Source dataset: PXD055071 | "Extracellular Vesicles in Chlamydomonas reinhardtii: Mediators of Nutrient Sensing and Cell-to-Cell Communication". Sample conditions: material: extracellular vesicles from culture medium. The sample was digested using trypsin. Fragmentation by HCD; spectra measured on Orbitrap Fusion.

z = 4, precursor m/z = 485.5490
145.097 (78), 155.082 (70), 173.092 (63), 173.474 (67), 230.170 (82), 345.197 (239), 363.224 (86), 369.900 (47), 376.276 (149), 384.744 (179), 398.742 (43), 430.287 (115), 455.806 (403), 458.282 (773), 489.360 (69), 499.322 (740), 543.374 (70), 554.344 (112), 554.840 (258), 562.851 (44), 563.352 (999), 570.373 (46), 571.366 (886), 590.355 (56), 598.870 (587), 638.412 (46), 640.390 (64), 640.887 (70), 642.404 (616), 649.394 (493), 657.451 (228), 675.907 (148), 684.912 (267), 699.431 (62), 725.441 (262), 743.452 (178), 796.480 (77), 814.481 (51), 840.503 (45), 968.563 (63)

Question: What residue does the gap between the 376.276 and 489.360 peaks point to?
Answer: The two peaks differ by 113.084; this matches leucine or isoleucine (L/I), residue mass 113.084.

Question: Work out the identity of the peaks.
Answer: internal AT-CO = 145.097; internal AT-H2O = 155.082; internal AT = 173.092; whole tag = 230.170; b1 = 345.197; y1 = 376.276; a2 = 430.287; y6++ = 455.806; b2 = 458.282; y2 = 489.360; y7++ = 499.322; a3 = 543.374; y8-H2O++ = 554.344; y8-NH3++ = 554.840; y8++ = 563.352; b3 = 571.366; y9-NH3++ = 590.355; y9++ = 598.870; y10-H2O++ = 640.390; y10-NH3++ = 640.887; b4 = 642.404; y10++ = 649.394; y4 = 657.451; y11-H2O++ = 675.907; y11++ = 684.912; b5-H2O = 725.441; b5 = 743.452; b6-H2O = 796.480; b6 = 814.481

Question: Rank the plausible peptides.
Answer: [TMT6plex]-DLLATAQSPRPALK[TMT6plex]
How sure: confident, 99%